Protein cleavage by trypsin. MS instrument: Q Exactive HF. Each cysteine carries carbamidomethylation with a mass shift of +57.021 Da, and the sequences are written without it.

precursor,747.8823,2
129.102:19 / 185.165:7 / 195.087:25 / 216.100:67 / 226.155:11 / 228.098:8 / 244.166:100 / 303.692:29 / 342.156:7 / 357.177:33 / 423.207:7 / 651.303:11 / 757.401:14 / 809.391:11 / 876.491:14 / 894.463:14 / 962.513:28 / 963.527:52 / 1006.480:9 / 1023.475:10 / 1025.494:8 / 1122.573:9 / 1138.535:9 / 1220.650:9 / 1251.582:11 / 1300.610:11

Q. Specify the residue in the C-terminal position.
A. Lysine, symbol K.

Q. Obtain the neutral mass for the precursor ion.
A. By the relation M = (m/z − 1.00728) × 2, M is 1493.750 Da.

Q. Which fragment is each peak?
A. y2 244.166; y7 757.401; y8 894.463; y9 1025.494; b3 357.177; b7 809.391; b9 1023.475; b10 1122.573; b11 1251.582; y1-H2O 129.102; y2-H2O 226.155; b9-NH3 1006.480

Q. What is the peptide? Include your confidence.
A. IDQLMHAVDVEPK
Estimated confidence: 0.99
Other possibilities: -